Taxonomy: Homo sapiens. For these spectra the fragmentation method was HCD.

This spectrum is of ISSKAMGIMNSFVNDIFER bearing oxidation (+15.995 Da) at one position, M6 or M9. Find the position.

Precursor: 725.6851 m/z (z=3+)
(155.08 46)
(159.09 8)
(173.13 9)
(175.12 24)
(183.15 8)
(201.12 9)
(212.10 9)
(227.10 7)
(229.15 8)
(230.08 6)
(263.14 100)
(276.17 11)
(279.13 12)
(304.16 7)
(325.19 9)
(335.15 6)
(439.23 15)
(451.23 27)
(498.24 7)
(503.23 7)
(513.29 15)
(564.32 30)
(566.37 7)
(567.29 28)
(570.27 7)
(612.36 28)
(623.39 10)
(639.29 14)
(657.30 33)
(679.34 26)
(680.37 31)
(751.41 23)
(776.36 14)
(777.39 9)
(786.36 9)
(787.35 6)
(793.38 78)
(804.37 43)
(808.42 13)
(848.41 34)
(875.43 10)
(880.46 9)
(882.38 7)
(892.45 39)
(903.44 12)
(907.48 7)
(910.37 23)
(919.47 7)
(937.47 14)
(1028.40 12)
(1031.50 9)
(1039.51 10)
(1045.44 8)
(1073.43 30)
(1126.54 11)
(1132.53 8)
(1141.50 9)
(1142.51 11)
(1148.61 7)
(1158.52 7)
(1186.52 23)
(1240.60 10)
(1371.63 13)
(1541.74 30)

Putting the modification on M6 matches y11 at 1371.63 and y13 at 1541.74; putting it on M9 does not. It is on M6, making the peptide ISSKAM[+15.9949]GIMNSFVNDIFER.

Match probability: 0.90
Alternatives: ISSKAMGIM[+15.9949]NSFVNDIFER (confidence 0.05)
Ion assignments (best match): 173.13 = a2, 175.12 = y1, 201.12 = b2, 304.16 = y2, 451.23 = y3, 564.32 = y4, 679.34 = y5, 776.36 = y6-NH3, 793.38 = y6, 875.43 = y7-NH3, 892.45 = y7, 1031.50 = y18^2, 1039.51 = y8, 1126.54 = y9, 1240.60 = y10, 1371.63 = y11, 1541.74 = y13